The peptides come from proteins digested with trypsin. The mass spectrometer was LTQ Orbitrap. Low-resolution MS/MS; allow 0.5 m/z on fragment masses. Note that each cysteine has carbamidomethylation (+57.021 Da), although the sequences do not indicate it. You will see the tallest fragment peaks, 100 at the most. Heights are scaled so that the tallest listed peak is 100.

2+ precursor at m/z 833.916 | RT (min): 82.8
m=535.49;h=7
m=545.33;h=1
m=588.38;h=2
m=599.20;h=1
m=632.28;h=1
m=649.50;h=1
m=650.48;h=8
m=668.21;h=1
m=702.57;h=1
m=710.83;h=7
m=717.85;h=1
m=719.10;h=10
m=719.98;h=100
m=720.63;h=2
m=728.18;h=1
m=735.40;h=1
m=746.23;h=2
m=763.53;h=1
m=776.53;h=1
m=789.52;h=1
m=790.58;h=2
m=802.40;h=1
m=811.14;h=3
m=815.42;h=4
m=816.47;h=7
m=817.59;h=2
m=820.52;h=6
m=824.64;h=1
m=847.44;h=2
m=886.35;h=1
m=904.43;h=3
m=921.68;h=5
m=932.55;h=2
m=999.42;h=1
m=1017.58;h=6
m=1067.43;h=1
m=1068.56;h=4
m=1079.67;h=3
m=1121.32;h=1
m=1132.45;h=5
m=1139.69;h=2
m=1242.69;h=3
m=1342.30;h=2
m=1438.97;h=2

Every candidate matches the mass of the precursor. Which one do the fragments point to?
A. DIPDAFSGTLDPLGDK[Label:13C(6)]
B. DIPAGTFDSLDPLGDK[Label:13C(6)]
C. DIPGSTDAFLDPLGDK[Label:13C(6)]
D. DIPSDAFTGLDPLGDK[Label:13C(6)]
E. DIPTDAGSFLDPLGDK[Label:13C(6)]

Candidate D, DIPSDAFTGLDPLGDK[Label:13C(6)]. The number of matched b and y ions is 12 for A, 12 for B, 11 for C, 17 for D and 10 for E.

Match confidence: 0.99
Assigned peaks: y14²⁺ 719.98 | y6 650.48 | y5 535.49 | b10 1017.58 | y8 820.52 | y9 921.68 | b11 1132.45 | y10 1068.56 | b8 847.44 | y14 1438.97